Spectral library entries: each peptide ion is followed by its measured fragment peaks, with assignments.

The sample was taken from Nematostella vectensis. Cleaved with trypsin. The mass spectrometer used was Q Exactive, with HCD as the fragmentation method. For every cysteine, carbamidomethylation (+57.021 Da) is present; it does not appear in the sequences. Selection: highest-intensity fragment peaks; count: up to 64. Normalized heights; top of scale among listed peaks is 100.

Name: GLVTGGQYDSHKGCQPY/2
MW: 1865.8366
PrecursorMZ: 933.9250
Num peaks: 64
129.101 8
136.075 3 Imm-Y
143.118 31 a2
159.076 4 internal-TG
171.113 40 b2
173.128 3 internal-VT-CO
182.080 11 y1
183.112 3 internal-VT-H2O
201.123 21 internal-VT
216.097 7 internal-TGG
225.159 14
243.108 3 internal-GGQ
260.195 3
266.160 4 internal-HK
270.181 29 b3
279.133 100 y2
311.170 3
329.180 3
344.153 10 internal-TGGQ
371.229 15 b4
389.180 10 y3-H2O
457.182 3
468.218 3 internal-DSHK
652.261 3
660.269 3
698.295 7
720.299 3 y12 2+
720.797 3 y12 2+ M+1
739.343 7
748.807 8 y13 2+
749.311 10 y13 2+ M+1
752.338 22 y6
753.332 7
776.390 3 b8
791.324 4
794.863 12 b15 2+
795.362 14 b15 2+ M+1
799.337 24 y14 2+
813.327 4
848.859 9 y15 2+
849.366 11 y15 2+ M+1
873.376 4
889.395 8 y7
916.426 4
924.923 6 precursor-H2O 2+
925.413 7 precursor-NH3 2+
976.419 24 y8
1091.455 15 y9
1161.446 3
1218.480 9
1243.597 7 b12
1254.518 13 y10
1255.533 14
1319.531 12
1418.599 3
1439.578 7 y12
1440.594 9 y12 M+1
1460.647 3 b14
1496.625 20 y13
1498.603 7
1588.690 11 b15
1589.717 12
1590.696 3
1597.660 20 y14
How sure: confident, 99%

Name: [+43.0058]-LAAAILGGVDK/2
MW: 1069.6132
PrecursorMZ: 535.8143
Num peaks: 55
74.061 4
84.045 5
84.081 7 Imm-K-NH3
86.097 100 Imm-L/I
86.102 4
97.933 5
99.595 3
102.055 5
115.088 3 internal-AA-CO
120.081 20
127.715 3
129.102 95 a1
129.111 5
136.075 15
136.691 3
143.081 7 internal-AA
147.112 6 y1
157.097 79 b1
157.133 11 internal-AI-CO
160.043 4
163.035 3
163.219 3
172.097 8
185.129 22 internal-AI
200.141 3 a2
201.124 4
214.119 5 internal-AAA
228.134 76 b2
244.129 5 y2-H2O
256.165 13 internal-AAI
262.139 18 y2
299.062 12
299.172 52 b3
302.193 5
306.736 3
309.062 3
310.204 3
314.147 3
327.202 7 internal-AAAI
329.145 3 internal-GGVD
332.162 3
351.523 3
370.208 44 b4
376.231 8
418.229 8 y4
431.427 4
475.026 3
475.251 36 y5
476.262 5
483.291 12 b5
588.335 30 y6
701.417 20 y7
772.457 20 y8
843.491 24 y9
914.523 6 y10
How sure: probable, 90%

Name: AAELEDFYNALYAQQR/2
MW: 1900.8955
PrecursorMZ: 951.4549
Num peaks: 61
136.075 27 Imm-Y
143.082 55 b2
144.077 8
147.113 6
156.374 5
159.077 5
159.091 10
172.072 52
175.119 32 y1
185.129 5 internal-AL
187.072 7
197.129 19
200.103 9 internal-AQ
201.087 20 internal-AE
210.087 6
215.139 9 internal-EL-CO
227.101 6
235.119 5
243.134 21 internal-EL
244.132 5 a3
245.077 12 internal-ED
258.090 6
258.146 5
263.100 5 internal-DF
268.165 8
272.124 75 b3
286.086 9
302.098 5
303.112 12
303.177 11 y2
311.137 5 internal-FY
314.170 9 internal-AEL
357.212 8 a4
358.159 7 internal-LED
385.210 18 b4
431.237 31 y3
480.294 10
502.273 80 y4
599.350 6
611.254 6
665.335 84 y5
776.353 7 b7
778.420 52 y6
779.413 11
849.457 35 y7
861.428 6
963.498 100 y8
981.546 7
1015.023 9
1102.590 6
1117.563 11
1126.302 8
1126.558 95 y9
1193.632 8
1195.609 8
1273.633 54 y10
1312.681 8
1340.128 8
1388.653 60 y11
1517.709 38 y12
1930.804 7
How sure: confident, 99%

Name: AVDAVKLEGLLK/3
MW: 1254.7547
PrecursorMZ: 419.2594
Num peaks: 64
87.100 2
88.040 4 Imm-D
102.055 3 Imm-E
104.053 2
110.072 4
118.087 5
120.081 19
129.102 60 y1-H2O
130.086 18 y1-NH3
132.102 6
136.076 8
141.066 2
143.118 100 a2
147.113 26 y1
149.023 6
159.077 11 internal-DA-CO
159.091 3
169.134 3
171.113 25 b2
173.129 8
175.120 3
182.081 4
183.113 3
185.056 6
187.071 15 internal-DA
188.071 5
197.129 3
201.123 10
203.067 3
215.103 3 internal-VD
219.133 6
228.170 4 internal-VK
242.187 3 y2-H2O
244.166 5
254.161 2
256.166 3
260.197 11 y2
286.140 8 b3
300.156 3 internal-LEG
385.247 3
392.253 3 y7-NH3 2+
400.765 11 y7 2+
410.259 3
413.240 4 internal-LEGL
430.303 6 y4
450.299 6 y8 2+
464.288 3
485.819 7 y9 2+
511.324 4
513.289 2
527.321 3
534.326 3 y10-H2O 2+
534.821 2 y10-NH3 2+
541.336 7 y5-H2O
543.332 31 y10 2+
559.349 6 y5
592.868 3 y11 2+
634.348 3
654.420 4 y6-H2O
672.429 18 y6
713.380 3
800.524 16 y7
826.471 3 b8
899.594 3 y8
How sure: confident, 99%

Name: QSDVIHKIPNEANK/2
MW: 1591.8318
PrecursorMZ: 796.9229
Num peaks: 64
110.071 38 Imm-H
129.103 82 y1-H2O
130.086 13 y1-NH3
131.081 6
133.044 7
147.113 21 y1
157.061 9
212.103 12 internal-PN
213.032 8
214.082 34
220.075 9
226.118 22
234.145 31
242.149 6
244.129 6 y2-NH3
246.154 8
248.070 11
251.150 8 internal-IH
261.155 48 y2
266.160 30 internal-HK
305.091 24
313.113 9 b3-H2O
331.123 22 b3
332.192 23 y3
341.146 9 internal-PNE
345.175 11
361.235 6
363.187 13
365.126 8
379.245 8 internal-IHK
384.187 7
385.173 11
402.196 7 a4
412.183 33 b4-H2O
413.169 11 b4-NH3
430.193 32 b4
491.281 12
525.264 10 b5-H2O
525.788 13 y9 2+
606.305 10
632.366 6
655.305 9 y6-NH3
663.313 7 b6-NH3
672.332 100 y6
680.338 9 b6
753.298 8
779.898 20
785.410 22 y7
787.927 10
788.417 84 precursor-NH3 2+
791.409 12 b7-NH3
792.394 7
793.469 7
886.489 21
904.497 14 b8-NH3
905.480 8
913.510 36 y8
921.501 9
981.445 8
998.381 6
1050.572 32 y9
1141.498 11
1288.531 7
1345.567 12
How sure: confident, 99%

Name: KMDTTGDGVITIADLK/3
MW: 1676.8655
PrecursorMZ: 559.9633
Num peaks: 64
120.081 42
127.050 12
129.102 100 y1-H2O
130.086 16 y1-NH3
136.076 11
147.112 32 y1
159.077 5
173.056 16
175.119 16
187.108 10
187.144 31
197.129 5
199.108 5
199.180 51
201.123 23
202.082 10
215.139 28
226.119 21
227.102 5
227.175 16
230.078 17 internal-GDG
233.165 24
242.186 10 y2-H2O
244.129 11
244.165 8
245.129 9
252.098 5
260.197 47 y2
261.158 11
283.140 14
288.203 10
300.153 8 internal-IAD
330.129 5
361.198 13
375.169 5 b3
375.224 17 y3
401.203 17 internal-TIAD
445.215 14
446.262 35 y4
496.276 8
514.286 10 y10-NH3 2+
585.373 9
617.316 8
660.393 72 y6
688.416 8
718.371 9
719.373 11
724.886 21
743.440 12
749.310 9 b7
759.464 10
773.474 39 y7
781.430 9
788.323 10 b8-H2O
806.335 40 b8
817.472 7
858.472 22
877.406 9 a9
887.394 11 b9-H2O
888.507 10
905.401 43 b9
1075.574 11
1076.578 33
1077.579 48
How sure: confident, 98%